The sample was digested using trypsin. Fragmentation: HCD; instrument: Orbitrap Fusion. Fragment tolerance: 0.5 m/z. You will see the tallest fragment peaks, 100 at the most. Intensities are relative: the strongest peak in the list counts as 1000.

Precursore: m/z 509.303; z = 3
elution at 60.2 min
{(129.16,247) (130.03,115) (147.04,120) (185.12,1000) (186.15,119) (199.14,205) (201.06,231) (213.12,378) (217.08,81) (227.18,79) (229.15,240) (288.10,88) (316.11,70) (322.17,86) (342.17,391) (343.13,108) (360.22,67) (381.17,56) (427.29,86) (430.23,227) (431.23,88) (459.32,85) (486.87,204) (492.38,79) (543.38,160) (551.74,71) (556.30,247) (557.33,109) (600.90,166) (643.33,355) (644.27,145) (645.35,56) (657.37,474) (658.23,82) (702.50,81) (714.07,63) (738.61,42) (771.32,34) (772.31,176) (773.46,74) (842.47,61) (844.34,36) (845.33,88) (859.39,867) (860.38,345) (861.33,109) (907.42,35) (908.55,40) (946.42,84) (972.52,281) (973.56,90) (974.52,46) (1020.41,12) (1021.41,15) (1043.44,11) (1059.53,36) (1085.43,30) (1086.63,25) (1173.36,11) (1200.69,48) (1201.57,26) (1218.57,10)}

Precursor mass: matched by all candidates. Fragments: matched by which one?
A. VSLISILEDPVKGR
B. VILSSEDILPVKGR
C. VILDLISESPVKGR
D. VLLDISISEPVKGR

VILDLISESPVKGR, listed as C. Ion matches (b and y): 5 for A, 9 for B, 17 for C and 14 for D.

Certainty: 0.99
Assignments:
360.22	y3+
459.32	y4+
556.30	y5+
643.33	y6+
322.17	y6++
772.31	y7+
859.39	y8+
430.23	y8++
972.52	y9+
486.87	y9++
1085.43	y10+
543.38	y10++
1200.69	y11+
600.90	y11++
657.37	y12++
714.07	y13++
213.12	b2+
342.17	y3-H2O+
842.47	y8-NH3+
185.12	a2+
557.33	y5+ iso1
644.27	y6+ iso1
773.46	y7+ iso1
860.38	y8+ iso1
973.56	y9+ iso1
1086.63	y10+ iso1
1201.57	y11+ iso1